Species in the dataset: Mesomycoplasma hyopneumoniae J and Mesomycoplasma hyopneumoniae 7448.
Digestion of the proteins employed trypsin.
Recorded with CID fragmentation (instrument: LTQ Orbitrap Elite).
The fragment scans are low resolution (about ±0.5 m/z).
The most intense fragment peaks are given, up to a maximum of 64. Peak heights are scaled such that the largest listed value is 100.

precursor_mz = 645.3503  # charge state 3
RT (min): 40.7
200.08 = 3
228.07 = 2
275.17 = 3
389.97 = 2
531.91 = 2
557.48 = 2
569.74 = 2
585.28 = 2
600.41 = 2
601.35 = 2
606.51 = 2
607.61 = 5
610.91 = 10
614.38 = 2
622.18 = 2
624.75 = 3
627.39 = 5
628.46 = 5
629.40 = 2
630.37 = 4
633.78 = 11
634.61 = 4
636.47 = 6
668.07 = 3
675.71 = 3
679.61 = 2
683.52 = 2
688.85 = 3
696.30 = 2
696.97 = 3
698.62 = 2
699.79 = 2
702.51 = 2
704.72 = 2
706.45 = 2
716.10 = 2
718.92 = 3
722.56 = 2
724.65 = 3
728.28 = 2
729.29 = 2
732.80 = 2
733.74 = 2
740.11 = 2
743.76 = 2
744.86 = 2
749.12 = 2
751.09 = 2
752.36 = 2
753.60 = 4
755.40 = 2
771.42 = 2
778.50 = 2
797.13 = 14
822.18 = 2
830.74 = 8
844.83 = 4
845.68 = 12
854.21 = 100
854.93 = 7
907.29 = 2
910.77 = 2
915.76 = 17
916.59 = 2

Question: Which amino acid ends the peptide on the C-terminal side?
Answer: Lysine (K).

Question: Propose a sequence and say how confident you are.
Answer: NINSEIEKIDQLFDKK
P(correct): 99%

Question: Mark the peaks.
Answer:
mz,ion
200.08,a2
275.17,y2
633.78,b11-H2O^2
688.85,y11^2
753.60,y12^2
797.13,y13^2
854.21,y14^2
910.77,y15^2

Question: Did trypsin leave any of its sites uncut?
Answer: The peptide has 2, after K8 and K15.